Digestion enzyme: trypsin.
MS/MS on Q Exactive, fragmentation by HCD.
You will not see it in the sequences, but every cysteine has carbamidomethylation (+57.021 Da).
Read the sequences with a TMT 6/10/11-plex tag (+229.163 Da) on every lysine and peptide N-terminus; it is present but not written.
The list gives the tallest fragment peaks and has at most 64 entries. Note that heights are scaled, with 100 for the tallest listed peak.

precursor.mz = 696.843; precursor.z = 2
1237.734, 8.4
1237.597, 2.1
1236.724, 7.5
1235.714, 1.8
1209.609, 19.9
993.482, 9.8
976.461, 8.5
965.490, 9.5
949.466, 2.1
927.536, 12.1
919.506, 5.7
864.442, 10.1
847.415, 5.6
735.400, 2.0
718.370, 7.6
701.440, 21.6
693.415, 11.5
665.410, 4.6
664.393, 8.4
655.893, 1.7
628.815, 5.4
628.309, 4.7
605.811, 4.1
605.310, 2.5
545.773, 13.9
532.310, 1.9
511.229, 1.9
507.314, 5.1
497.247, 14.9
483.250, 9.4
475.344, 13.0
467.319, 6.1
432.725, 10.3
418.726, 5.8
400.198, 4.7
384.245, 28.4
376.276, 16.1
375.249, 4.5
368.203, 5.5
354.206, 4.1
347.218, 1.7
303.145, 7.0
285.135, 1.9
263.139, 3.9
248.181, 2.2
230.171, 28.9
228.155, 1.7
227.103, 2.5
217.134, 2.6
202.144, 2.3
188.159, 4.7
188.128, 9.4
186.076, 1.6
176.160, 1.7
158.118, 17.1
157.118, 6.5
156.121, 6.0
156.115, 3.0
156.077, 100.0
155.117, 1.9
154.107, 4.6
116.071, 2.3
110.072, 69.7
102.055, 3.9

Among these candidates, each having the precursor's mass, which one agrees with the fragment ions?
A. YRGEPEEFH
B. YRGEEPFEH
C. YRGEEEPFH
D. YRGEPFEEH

YRGEEEPFH, labeled C. Ion matches (b and y): 6 for A, 6 for B, 11 for C and 4 for D.

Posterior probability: 98%
Fragment matches:
m/z 156.077: y1
m/z 303.145: y2
m/z 400.198: y3
m/z 735.400: b4
m/z 368.203: b4^2
m/z 864.442: b5
m/z 432.725: b5^2
m/z 993.482: b6
m/z 497.247: b6^2
m/z 545.773: b7^2
m/z 1237.597: b8
m/z 285.135: y2-H2O
m/z 511.229: y4-H2O
m/z 532.310: b2-NH3
m/z 718.370: b4-NH3
m/z 847.415: b5-NH3
m/z 976.461: b6-NH3
m/z 965.490: a6
m/z 1209.609: a8
m/z 227.103: internal EP
m/z 102.055: immonium E
m/z 110.072: immonium H
m/z 230.171: cleaved tag